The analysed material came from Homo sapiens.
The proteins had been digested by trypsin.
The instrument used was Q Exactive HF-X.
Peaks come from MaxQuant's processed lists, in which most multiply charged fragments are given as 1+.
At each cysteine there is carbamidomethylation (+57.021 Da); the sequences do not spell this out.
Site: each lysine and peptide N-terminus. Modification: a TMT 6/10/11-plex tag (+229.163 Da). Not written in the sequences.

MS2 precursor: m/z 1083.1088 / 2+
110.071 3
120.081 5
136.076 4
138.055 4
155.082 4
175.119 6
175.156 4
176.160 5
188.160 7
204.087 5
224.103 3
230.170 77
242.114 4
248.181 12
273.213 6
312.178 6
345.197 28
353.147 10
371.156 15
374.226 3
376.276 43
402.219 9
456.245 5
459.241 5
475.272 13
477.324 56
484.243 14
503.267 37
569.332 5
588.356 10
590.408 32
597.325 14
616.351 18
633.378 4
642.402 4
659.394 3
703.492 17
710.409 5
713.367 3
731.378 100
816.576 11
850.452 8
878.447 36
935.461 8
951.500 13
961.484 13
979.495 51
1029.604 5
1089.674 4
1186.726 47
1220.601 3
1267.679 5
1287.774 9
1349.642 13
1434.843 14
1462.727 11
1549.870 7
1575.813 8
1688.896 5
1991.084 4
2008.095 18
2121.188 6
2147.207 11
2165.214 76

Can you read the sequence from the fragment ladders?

The 2+ precursor at m/z 1083.1088 corresponds to a neutral mass of 2164.203 Da.

Stepping through the y ions from the C-terminus, beginning from water plus a proton (19.018):
y1 376.276: +357.258 = K(+229.16)
y2 477.324: +101.048 = T
y3 590.408: +113.084 = L/I
y4 703.492: +113.084 = L/I
y5 816.576: +113.084 = L/I
y(n) 1089.674: +273.098 = a gap that fits C(+57.02) + L/I, or S + W (order open)
y(n) 1186.726: +97.052 = P
y(n) 1287.774: +101.048 = T
y(n) 1434.843: +147.069 = F
y(n) 1549.870: +115.027 = D
Spacing between the final y ion and MH+: 615.34 = an open gap

b series (read from the N-terminus; start 1.007, a proton):
b1 345.197: +344.190 = D with the terminal +229.16
b2 402.219: +57.022 = G
b3 503.267: +101.048 = T
b4 616.351: +113.084 = L/I
b5 731.378: +115.027 = D
b6 878.447: +147.069 = F
b7 979.495: +101.048 = T
b(n) 1220.601: +241.106 = an open gap
b(n) 1349.642: +129.041 = E
b(n) 1462.727: +113.085 = L/I
b(n) 1575.813: +113.086 = L/I
b(n) 1688.896: +113.083 = L/I
Last b ion to MH+ minus water: 458.30 = a gap that fits K(+229.16) + T (order open)

Between the cleavages of b 1220.601 and y 1089.674, by the precursor mass: 144.06 = a gap that fits G + S (order open)

Together the steps give DGTLDFTP[144.06 Da]ELLLTK, with each open stretch written as its mass. L = Leu or Ile.

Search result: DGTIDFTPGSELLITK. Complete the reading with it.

144.06 Da is GS, whose residues add up to 144.053.
Whole peptide: calculated 2164.203 Da, measured 2164.203.

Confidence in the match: secure
Fragment ions: y1 at 376.28 | y2 at 477.32 | y3 at 590.41 | y4 at 703.49 | y5 at 816.58 | y8 at 1089.67 | y9 at 1186.73 | y10 at 1287.77 | y11 at 1434.84 | y12 at 1549.87 | b1 at 345.20 | b2 at 402.22 | b3 at 503.27 | b4 at 616.35 | b5 at 731.38 | b6 at 878.45 | b7 at 979.50 | b10 at 1220.60 | b11 at 1349.64 | b12 at 1462.73 | b13 at 1575.81 | b14 at 1688.90 | b5-H2O at 713.37 | b7-H2O at 961.48 | a2 at 374.23 | a3 at 475.27 | a4 at 588.36 | a6 at 850.45 | a7 at 951.50 | precursor at 2165.21 | internal PG at 155.08 | internal PGS-H2O at 224.10 | internal PGS at 242.11 | internal PGSE at 371.16 | internal PGSEL at 484.24 | internal PGSELL at 597.33 | immonium F at 120.08 | intact tag at 230.17